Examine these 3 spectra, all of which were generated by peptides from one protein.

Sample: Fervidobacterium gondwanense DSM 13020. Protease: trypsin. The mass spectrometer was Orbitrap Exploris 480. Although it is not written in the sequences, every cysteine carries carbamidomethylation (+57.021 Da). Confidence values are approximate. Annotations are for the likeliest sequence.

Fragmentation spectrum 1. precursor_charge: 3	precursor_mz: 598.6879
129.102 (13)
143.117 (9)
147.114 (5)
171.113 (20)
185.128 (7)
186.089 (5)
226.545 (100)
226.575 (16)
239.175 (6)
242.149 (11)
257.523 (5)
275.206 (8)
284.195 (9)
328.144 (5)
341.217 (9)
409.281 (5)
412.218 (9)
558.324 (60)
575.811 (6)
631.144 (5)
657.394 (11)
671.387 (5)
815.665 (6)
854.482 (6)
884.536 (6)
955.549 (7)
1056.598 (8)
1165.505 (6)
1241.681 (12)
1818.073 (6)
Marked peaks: 147.114 is y1 +K; 275.206 is y2 +K; 558.324 is y5 +PAD; 657.394 is y6 +V; 884.536 is y8 +NL; 955.549 is y9 +A; 1056.598 is y10 +T; 1241.681 is y12 +GQ; 171.113 is b2 +IG; 284.195 is b3 +I; 129.102 is y1-H2O; 143.117 is a2; 185.128 is internal IA; 242.149 is internal GIA; 341.217 is internal GIAV; 412.218 is internal PADK
Sequence: IGIAVVGQTANLVPADKK (prob. 0.99)

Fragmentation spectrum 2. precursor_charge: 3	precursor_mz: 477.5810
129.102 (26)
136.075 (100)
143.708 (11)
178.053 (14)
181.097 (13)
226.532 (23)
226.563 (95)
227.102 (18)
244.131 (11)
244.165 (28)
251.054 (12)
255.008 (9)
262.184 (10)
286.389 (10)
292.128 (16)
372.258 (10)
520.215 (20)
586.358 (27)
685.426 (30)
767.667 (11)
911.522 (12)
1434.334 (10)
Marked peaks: 244.165 is y2 +PK; 372.258 is y3 +K; 586.358 is y5 +VD; 685.426 is y6 +V; 911.522 is y8 +PE; 292.128 is b2 +YQ; 520.215 is b5 +GGN; 129.102 is y1-H2O; 227.102 is internal PE; 244.131 is internal DK; 136.075 is Imm-Y
Sequence: YQGGNPEVVDKPK (prob. 0.99)

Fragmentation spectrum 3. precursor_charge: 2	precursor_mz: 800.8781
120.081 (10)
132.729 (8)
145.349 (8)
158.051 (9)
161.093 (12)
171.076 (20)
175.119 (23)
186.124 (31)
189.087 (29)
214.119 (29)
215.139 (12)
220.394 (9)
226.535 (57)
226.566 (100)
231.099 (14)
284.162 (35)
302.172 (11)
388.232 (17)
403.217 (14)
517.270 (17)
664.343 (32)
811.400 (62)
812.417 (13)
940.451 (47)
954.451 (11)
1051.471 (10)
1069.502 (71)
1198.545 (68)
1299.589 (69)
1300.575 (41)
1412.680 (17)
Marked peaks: 175.119 is y1 +R; 388.232 is y3 +NV; 517.270 is y4 +E; 664.343 is y5 +F; 811.400 is y6 +F; 940.451 is y7 +E; 1069.502 is y8 +E; 1198.545 is y9 +E; 1299.589 is y10 +T; 1412.680 is y11 +L; 189.087 is b2 +TS; 302.172 is b3 +L; 403.217 is b4 +T; 1051.471 is y8-H2O; 171.076 is b2-H2O; 284.162 is b3-H2O; 161.093 is a2; 186.124 is internal NV-CO; 214.119 is internal NV; 215.139 is internal LT; 231.099 is internal TE; 120.081 is Imm-F
Sequence: TSLTEEEFFENVR (prob. 0.99)

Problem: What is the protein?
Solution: Pyrimidine-nucleoside phosphorylase (SAMN02745226_00145, A0A1M7RU53).

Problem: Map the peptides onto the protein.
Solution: TSLTEEEFFENVR (132-144), IGIAVVGQTANLVPADKK (146-163), YQGGNPEVVDKPK (314-326).

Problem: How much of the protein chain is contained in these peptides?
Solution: The peptides cover 44 of the 434 residues, i.e. 10%.